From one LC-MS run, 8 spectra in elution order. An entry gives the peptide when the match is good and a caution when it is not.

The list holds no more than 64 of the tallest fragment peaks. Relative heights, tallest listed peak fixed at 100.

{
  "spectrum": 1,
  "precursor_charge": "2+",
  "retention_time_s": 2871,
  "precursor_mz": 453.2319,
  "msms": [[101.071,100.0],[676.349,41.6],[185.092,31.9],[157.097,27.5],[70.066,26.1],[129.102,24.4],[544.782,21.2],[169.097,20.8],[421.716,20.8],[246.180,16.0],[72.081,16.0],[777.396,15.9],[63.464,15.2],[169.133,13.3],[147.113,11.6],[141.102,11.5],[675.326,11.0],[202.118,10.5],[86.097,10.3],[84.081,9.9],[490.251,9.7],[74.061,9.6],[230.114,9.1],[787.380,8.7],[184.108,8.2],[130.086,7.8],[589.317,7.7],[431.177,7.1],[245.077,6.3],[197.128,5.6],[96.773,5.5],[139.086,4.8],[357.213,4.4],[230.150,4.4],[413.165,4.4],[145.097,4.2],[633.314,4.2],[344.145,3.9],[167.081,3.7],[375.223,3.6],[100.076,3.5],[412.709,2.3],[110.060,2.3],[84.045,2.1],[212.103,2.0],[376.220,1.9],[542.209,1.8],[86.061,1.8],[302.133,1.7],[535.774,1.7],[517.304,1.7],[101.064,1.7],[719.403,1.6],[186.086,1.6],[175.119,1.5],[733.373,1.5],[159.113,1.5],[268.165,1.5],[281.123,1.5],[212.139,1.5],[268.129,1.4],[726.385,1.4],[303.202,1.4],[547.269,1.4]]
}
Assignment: unknown

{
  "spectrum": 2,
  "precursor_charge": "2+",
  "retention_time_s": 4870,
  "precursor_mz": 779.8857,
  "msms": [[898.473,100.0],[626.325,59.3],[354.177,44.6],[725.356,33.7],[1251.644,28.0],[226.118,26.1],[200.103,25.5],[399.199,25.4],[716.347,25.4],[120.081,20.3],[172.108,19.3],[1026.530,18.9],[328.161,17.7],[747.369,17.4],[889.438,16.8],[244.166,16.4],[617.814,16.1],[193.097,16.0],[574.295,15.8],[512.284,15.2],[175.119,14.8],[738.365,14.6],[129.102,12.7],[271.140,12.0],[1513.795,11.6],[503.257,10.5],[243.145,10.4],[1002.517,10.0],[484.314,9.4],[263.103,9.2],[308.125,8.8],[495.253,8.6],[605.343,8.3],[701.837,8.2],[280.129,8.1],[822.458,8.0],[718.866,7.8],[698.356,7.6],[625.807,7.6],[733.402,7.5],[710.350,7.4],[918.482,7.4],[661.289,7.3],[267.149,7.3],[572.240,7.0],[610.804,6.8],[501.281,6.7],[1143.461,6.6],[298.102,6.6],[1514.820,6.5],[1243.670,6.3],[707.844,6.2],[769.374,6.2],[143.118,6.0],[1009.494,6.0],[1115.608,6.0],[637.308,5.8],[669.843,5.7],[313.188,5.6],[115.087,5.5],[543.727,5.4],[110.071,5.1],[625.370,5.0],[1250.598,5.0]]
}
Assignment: [Carbamidomethyl]-YSPQQPQVAGAAER
Posterior probability: 65%
Peaks accounted for: 175.119 y1, 193.097 a1, 200.103 AGA internal, 271.140 AGAA internal, 280.129 a2, 308.125 b2, 354.177 PQQ internal, 503.257 y5, 574.295 y6, 617.814 y12-17^2, 626.325 y12^2, 661.289 b5, 669.843 y13^2, 898.473 y9, 1026.530 y10, 1251.644 y12

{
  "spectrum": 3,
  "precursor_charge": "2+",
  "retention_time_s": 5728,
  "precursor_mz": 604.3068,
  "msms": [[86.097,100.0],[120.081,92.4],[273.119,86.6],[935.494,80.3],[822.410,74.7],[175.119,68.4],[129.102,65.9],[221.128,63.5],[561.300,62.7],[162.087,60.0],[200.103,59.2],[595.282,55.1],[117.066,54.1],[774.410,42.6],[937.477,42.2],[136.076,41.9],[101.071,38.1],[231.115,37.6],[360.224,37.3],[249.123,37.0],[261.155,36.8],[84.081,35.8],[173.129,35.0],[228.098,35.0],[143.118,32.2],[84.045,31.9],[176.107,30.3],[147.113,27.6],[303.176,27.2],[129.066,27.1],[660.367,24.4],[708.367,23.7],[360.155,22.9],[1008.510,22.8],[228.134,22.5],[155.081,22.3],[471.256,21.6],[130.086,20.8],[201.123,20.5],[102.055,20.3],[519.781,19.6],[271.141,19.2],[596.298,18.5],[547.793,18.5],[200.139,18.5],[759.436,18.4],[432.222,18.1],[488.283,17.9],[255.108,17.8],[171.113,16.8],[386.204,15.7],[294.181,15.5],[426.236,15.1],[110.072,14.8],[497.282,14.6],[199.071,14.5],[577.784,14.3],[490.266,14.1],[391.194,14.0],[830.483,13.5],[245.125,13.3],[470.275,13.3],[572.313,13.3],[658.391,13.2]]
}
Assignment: [Carbamidomethyl]-SQLNIYEQR
Posterior probability: 70%
Peaks accounted for: 84.045 imm. E-18, 86.097 imm. L/I, 101.071 imm. Q, 102.055 imm. E, 117.066 a1, 136.076 imm. Y, 175.119 y1, 245.125 a2, 255.108 b2-18, 273.119 b2, 303.176 y2, 386.204 b3, 432.222 y3, 595.282 y4, 596.298 b5-17, 708.367 y5, 822.410 y6, 935.494 y7

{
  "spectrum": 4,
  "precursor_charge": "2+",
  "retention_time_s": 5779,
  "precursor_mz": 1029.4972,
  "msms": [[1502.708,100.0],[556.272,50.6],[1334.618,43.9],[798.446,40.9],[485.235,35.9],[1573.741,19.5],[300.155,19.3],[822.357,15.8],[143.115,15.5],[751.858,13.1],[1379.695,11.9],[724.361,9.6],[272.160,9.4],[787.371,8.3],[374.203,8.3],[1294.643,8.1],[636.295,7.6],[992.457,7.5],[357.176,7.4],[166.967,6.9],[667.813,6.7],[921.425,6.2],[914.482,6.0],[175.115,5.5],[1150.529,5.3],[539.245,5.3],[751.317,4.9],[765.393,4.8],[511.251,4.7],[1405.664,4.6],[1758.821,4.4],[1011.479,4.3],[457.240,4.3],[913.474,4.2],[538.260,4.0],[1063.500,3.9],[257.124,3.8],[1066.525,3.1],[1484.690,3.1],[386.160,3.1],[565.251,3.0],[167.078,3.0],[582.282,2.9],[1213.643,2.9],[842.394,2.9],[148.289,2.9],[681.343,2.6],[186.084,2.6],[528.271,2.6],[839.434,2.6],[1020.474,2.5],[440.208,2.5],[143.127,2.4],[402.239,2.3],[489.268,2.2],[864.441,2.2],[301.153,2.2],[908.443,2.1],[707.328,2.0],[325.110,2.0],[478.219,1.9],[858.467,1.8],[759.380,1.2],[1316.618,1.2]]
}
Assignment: [Carbamidomethyl]-LEGQAPAPSSAAVADASSSER
Posterior probability: 30%
Could also be: LE[Carbamidomethyl]GQAPAPSSAAVADASSSER 5%
Peaks accounted for (first sequence): 257.124 GQA internal, 272.160 a2, 300.155 b2, 357.176 b3, 457.240 a4, 478.219 y4, 485.235 b4, 511.251 PAPSSA internal, 538.260 b5-18, 539.245 b5-17, 556.272 b5, 565.251 y5, 636.295 y6, 667.813 y14^2, 707.328 b7-17, 724.361 b7, 751.317 y7, 751.858 y16^2, 787.371 y17^2, 822.357 y8, 842.394 y18-18^2, 908.443 b9, 921.425 y9, 992.457 y10, 1020.474 parent-18^2, 1063.500 y11, 1066.525 b11, 1150.529 y12, 1316.618 y14-18, 1334.618 y14, 1405.664 y15, 1484.690 y16-18, 1502.708 y16, 1573.741 y17, 1758.821 y19

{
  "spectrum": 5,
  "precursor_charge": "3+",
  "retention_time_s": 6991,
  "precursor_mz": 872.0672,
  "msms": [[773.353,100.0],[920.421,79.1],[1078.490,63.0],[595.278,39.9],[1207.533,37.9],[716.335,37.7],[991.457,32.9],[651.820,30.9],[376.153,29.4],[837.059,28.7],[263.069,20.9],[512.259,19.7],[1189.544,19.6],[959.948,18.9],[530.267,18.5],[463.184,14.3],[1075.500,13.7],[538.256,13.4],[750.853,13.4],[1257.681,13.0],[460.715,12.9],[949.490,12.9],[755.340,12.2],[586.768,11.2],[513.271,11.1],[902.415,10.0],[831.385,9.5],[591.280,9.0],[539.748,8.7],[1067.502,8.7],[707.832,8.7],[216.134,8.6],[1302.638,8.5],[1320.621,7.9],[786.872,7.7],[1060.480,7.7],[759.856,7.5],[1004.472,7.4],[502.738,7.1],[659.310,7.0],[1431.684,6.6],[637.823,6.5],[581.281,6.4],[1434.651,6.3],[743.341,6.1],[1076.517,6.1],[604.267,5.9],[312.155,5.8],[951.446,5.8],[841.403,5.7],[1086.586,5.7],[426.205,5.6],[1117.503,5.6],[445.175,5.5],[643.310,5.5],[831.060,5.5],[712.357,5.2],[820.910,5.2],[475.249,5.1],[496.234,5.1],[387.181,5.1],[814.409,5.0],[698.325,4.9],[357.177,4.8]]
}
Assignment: M[Oxidation]DLSKPSTQANLESAFGGESM[Carbamidomethyl]ANR
Posterior probability: 20%
Could also be: M[Oxidation]DLSKPSTQANLESAFGGE[Carbamidomethyl]SMANR 15%
Peaks accounted for (first sequence): 216.134 SK internal, 263.069 b2, 312.155 b3-64, 357.177 NLE internal, 376.153 b3, 445.175 b4-18, 463.184 b4, 502.738 b9^2, 538.256 b10^2, 586.768 b11-17^2, 591.280 b5, 595.278 b11^2, 643.310 b12-17^2, 651.820 b12^2, 707.832 b13-17^2, 716.335 b13^2, 750.853 b14-18^2, 759.856 b14^2, 786.872 b15-17^2, 920.421 y17^2, 1004.472 b9, 1067.502 y20-18^2, 1075.500 b10, 1076.517 y20^2, 1189.544 b11, 1302.638 b12, 1431.684 b13

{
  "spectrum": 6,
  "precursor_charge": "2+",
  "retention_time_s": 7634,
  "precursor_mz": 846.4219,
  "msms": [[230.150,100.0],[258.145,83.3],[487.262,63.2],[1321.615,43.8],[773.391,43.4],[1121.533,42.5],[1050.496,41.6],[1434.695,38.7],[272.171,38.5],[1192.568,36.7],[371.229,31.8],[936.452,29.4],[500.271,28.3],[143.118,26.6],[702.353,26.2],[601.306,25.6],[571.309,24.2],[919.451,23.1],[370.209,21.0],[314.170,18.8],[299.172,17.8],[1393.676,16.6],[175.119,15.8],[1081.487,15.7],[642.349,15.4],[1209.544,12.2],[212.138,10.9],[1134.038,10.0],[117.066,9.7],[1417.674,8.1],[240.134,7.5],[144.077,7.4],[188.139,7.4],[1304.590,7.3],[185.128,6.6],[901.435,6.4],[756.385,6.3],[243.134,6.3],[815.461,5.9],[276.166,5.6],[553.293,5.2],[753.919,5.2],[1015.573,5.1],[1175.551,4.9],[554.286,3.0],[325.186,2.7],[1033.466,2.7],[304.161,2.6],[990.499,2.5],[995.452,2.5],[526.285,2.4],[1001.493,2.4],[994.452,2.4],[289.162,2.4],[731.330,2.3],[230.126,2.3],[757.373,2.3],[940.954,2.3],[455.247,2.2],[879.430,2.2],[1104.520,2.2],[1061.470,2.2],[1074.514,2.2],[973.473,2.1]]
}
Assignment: [Carbamidomethyl]-SIIEAANYATNPTNR
Posterior probability: 60%
Peaks accounted for: 117.066 a1, 175.119 y1, 230.150 a2, 240.134 b2-18, 243.134 IE internal, 258.145 b2, 289.162 y2, 314.170 IEA internal, 371.229 b3, 487.262 y4, 500.271 b4, 553.293 b5-18, 571.309 b5, 601.306 y5, 642.349 b6, 702.353 y6, 756.385 b7, 773.391 y7, 901.435 b8-18, 919.451 b8, 936.452 y8, 1033.466 y9-17, 1050.496 y9, 1074.514 b10-17, 1121.533 y10, 1175.551 y11-17, 1192.568 y11, 1304.590 y12-17, 1321.615 y12, 1417.674 y13-17, 1434.695 y13

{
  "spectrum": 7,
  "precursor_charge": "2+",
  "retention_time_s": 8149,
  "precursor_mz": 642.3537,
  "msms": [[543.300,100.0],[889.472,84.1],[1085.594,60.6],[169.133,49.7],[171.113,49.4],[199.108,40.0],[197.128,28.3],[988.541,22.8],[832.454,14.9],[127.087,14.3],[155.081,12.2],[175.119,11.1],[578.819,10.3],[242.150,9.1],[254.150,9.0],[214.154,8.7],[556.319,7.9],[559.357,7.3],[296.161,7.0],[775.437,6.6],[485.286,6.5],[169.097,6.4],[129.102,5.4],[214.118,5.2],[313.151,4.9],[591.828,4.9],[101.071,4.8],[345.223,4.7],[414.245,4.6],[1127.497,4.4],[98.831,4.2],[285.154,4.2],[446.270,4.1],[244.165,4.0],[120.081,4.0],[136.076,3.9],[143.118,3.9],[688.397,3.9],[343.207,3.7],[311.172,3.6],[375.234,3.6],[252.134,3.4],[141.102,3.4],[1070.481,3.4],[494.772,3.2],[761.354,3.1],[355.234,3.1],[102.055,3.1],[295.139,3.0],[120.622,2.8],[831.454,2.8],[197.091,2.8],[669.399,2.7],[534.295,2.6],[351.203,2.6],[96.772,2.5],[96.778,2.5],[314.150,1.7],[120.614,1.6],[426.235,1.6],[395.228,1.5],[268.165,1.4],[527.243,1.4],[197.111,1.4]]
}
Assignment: [Delta:H(2)C(2)]-TAPVGGSELASLR
Posterior probability: 70%
Peaks accounted for: 102.055 imm. E, 141.102 AP-28 internal, 169.097 AP internal, 169.133 PV-28 internal, 171.113 a2, 175.119 y1, 197.128 PV internal, 199.108 b2, 214.118 VGG internal, 254.150 PVG internal, 268.165 a3, 296.161 b3, 311.172 PVGG internal, 375.234 y3, 395.228 b4, 446.270 y4, 494.772 y10^2, 527.243 PVGGSE internal, 534.295 y11-18^2, 543.300 y11^2, 559.357 y5, 578.819 y12^2, 688.397 y6, 775.437 y7, 832.454 y8, 889.472 y9, 988.541 y10, 1085.594 y11

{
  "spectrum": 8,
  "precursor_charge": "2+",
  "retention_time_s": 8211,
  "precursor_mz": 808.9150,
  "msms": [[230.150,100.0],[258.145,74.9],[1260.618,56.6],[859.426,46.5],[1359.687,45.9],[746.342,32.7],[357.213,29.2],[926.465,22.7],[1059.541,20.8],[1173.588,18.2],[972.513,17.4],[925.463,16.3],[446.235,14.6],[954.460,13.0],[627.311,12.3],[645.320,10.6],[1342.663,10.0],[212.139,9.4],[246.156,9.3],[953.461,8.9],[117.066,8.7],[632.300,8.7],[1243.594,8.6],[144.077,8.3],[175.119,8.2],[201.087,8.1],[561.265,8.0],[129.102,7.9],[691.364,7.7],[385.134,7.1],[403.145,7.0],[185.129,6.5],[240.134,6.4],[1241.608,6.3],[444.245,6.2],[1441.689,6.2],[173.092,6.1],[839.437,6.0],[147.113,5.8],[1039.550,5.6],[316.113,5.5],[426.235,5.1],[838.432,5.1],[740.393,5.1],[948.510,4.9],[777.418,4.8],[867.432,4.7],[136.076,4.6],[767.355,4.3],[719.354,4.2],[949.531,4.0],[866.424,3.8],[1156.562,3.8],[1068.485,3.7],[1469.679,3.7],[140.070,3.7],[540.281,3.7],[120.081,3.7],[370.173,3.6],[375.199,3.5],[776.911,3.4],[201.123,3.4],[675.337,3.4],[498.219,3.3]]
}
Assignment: [Carbamidomethyl]-SIVSNSIINADAEAR
Posterior probability: 65%
Peaks accounted for: 117.066 a1, 173.092 AE-28 internal, 175.119 y1, 201.087 AE internal, 201.123 SI internal, 230.150 a2, 240.134 b2-18, 246.156 y2, 258.145 b2, 316.113 DAE internal, 357.213 b3, 375.199 y3, 426.235 b4-18, 444.245 b4, 446.235 y4, 540.281 b5-18, 561.265 y5, 627.311 b6-18, 632.300 y6, 645.320 b6, 740.393 b7-18, 746.342 y7, 859.426 y8, 972.513 y9, 1039.550 b10-17, 1059.541 y10, 1156.562 y11-17, 1173.588 y11, 1243.594 y12-17, 1260.618 y12, 1342.663 y13-17, 1359.687 y13

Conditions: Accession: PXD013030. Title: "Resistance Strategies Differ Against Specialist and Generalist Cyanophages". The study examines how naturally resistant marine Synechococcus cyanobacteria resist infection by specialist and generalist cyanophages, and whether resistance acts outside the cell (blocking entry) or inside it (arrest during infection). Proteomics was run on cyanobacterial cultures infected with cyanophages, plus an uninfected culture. Sample conditions: organism: Synechococcus; treatment: cyanophage infection. The protease here was trypsin. The instrument in this experiment was Q Exactive; ions were fragmented by HCD.